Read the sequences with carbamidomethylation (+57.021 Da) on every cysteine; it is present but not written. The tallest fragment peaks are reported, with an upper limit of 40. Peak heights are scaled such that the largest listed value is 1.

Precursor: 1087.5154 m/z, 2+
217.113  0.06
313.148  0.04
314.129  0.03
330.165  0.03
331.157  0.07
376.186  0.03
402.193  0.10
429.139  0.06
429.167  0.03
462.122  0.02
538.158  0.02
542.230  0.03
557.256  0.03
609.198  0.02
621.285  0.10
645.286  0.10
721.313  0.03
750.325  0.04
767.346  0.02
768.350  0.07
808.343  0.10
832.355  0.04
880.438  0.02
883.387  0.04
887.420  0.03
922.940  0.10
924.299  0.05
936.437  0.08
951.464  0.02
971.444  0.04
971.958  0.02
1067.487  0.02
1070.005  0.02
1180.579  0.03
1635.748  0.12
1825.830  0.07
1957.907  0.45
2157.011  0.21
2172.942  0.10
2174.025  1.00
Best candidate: TLDQYFDLIEKYNEANPT
Certainty: secure, 99%
Formula: C98H144N22O34
Calculated mass: 2173.0215 Da
Precursor mass error: -2.4 ppm
Cleavages seen: 10 of 17
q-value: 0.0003
Neutral mass: 2173.016 Da
Cleavage: one end was not made by the enzyme
Residues whose order the peaks leave open: T1-D3, Q4-Y5, L8-E10, N13-E14, P17-T18
Fragment annotation:
217.113  0.06 <y2>
313.148  0.04 <y3-H2O>
314.129  0.03 <y3-NH3>
330.165  0.03 <b3>
331.157  0.07 <y3>
376.186  0.03 <FDL internal>
402.193  0.10 <y4>
429.139  0.06 <?>
429.167  0.03 <?>
462.122  0.02 <?>
538.158  0.02 <?>
542.230  0.03 <?>
557.256  0.03 <?>
609.198  0.02 <?>
621.285  0.10 <b5>
645.286  0.10 <y6>
721.313  0.03 <?>
750.325  0.04 <?>
767.346  0.02 <?>
768.350  0.07 <b6>
808.343  0.10 <y7>
832.355  0.04 <?>
880.438  0.02 <?>
883.387  0.04 <b7>
887.420  0.03 <?>
922.940  0.10 <y15²⁺>
924.299  0.05 <?>
936.437  0.08 <y8>
951.464  0.02 <?>
971.444  0.04 <y16-H2O²⁺>
971.958  0.02 <?>
1067.487  0.02 <?>
1070.005  0.02 <?>
1180.579  0.03 <?>
1635.748  0.12 <?>
1825.830  0.07 <b15-H2O>
1957.907  0.45 <b16>
2157.011  0.21 <?>
2172.942  0.10 <?>
2174.025  1.00 <precursor>

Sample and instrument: Digest: trypsin.